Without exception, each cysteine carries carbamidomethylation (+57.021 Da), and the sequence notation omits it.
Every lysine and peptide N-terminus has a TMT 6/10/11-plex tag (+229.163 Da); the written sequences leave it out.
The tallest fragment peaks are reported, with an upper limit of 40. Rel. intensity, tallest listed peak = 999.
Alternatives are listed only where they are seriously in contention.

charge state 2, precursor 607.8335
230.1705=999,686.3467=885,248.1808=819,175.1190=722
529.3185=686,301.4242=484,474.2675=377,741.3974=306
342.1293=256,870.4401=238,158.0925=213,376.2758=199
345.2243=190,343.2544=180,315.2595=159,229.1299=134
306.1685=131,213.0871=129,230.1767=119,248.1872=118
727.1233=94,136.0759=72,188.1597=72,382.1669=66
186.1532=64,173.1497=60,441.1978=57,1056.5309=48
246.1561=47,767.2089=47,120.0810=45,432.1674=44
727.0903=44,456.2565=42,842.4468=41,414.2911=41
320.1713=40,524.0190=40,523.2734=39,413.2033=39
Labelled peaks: 175.1190 y1, 246.1561 y2, 345.2243 y3, 474.2675 y4, 686.3467 y6, 343.2544 b1, 414.2911 b2, 529.3185 b3, 741.3974 b5, 870.4401 b6, 158.0925 y1-NH3, 229.1299 y2-NH3, 456.2565 y4-H2O, 315.2595 a1, 842.4468 a6, 213.0871 int DP, 342.1293 int PDE, 441.1978 int PDEV, 230.1705 intact tag
Leading candidate: LADPDEVAR
Posterior probability: 0.99
Other possibilities: none close
Modifications: only the fixed ones
Molecular formula: C49[13C]4H88N13[15N]O18
Precursor error: +1.6 ppm
Explained intensity: 68%
Bond coverage: 7 of 8
Protein's organism: Mus musculus
Measured neutral mass: 1213.652 Da

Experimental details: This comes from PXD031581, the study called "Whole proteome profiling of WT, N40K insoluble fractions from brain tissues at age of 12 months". The origin of the sample is Mus musculus. Proteins were proteolysed with trypsin. Acquisition details: instrument Q Exactive HF, fragmentation HCD.